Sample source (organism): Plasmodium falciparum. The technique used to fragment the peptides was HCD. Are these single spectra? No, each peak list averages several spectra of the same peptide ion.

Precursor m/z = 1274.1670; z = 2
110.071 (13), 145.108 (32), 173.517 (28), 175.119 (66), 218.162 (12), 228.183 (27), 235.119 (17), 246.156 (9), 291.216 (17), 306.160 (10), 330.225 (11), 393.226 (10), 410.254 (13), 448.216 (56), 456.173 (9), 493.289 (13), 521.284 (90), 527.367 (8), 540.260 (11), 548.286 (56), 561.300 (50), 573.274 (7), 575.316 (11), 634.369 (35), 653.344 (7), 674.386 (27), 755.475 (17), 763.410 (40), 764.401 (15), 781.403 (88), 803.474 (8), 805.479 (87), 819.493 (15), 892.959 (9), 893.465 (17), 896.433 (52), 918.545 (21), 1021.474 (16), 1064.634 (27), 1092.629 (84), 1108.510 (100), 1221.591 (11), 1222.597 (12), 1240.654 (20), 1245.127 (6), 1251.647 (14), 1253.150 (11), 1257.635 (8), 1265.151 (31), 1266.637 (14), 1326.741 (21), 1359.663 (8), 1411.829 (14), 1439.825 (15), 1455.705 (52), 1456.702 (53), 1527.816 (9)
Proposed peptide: [iTRAQ4plex]-TFQLEGK[iTRAQ4plex]PHIPDDQLSFMR, high, 99%
Mods: an iTRAQ 4-plex tag on the N-terminus and an iTRAQ 4-plex tag on K7 | Monoisotopic mass: 2546.3195 Da | Explained intensity: 64% | Backbone bonds with an ion: 14 of 18 | Order not shown by the fragments: G6-K7, P8-H9, P11-D12, S16-F17
Marked peaks:
H immonium: 110.071
tag ion: 145.108
y1: 175.119
a1: 218.162
int(PH): 235.119
b1: 246.156
y2: 306.160
int(GK[iTRAQ4plex]): 330.225
b2: 393.226
int(PDDQ): 456.173
a3: 493.289
b3: 521.284
y4: 540.260
b4: 634.369
y5: 653.344
b5: 763.410
b5 isotope: 764.401
y6: 781.403
y14²⁺: 892.959
y14²⁺ isotope: 893.465
y7: 896.433
a7: 1064.634
b7: 1092.629
y9: 1108.510
y10: 1221.591
y10 isotope: 1222.597
parent-H2O²⁺: 1265.151
b9: 1326.741
a10: 1411.829
b10: 1439.825
y12: 1455.705
y12 isotope: 1456.702